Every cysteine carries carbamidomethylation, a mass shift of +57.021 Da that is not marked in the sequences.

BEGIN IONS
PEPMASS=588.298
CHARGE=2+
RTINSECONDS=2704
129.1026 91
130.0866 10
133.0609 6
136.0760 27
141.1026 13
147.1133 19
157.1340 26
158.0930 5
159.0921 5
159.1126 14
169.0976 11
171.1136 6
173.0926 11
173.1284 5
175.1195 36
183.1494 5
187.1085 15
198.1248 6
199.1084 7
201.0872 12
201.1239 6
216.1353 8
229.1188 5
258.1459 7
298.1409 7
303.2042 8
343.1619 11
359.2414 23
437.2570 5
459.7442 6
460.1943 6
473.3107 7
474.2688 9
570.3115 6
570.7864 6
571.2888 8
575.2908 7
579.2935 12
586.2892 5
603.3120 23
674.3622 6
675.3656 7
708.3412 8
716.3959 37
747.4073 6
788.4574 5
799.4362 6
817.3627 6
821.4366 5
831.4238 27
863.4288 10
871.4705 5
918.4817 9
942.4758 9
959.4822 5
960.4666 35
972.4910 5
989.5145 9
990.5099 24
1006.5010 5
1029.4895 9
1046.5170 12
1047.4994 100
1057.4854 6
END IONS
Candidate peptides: {"KSEDIEN[+0.9840]LAR": 0.99}
Modified residues: deamidation on N7
Elemental formula: C48H82N14O20
Intensity explained: 42%
Observed mass: 1174.581 Da
Stretches of unproven order: L8-A9
Fragment ions: 158.0930 y1-NH3 | 175.1195 y1 | 198.1248 b2-H2O | 199.1084 b2-NH3 | 201.1239 internal DI-CO | 216.1353 b2 | 229.1188 internal DI | 359.2414 y3 | 474.2688 y4 | 579.2935 p-H2O(2+) | 586.2892 y5-NH3 | 603.3120 y5 | 716.3959 y6 | 817.3627 b7 | 831.4238 y7 | 960.4666 y8 | 1029.4895 y9-H2O | 1047.4994 y9

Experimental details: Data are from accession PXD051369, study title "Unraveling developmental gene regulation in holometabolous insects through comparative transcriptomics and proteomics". The sample was taken from Bombyx mori. Conditions of this sample: material: whole animal; time: pupa, day 3 post-pupation; stage: pupa. The sample was digested using trypsin. The measurements used Orbitrap Exploris 480 as the mass spectrometer and HCD for fragmentation.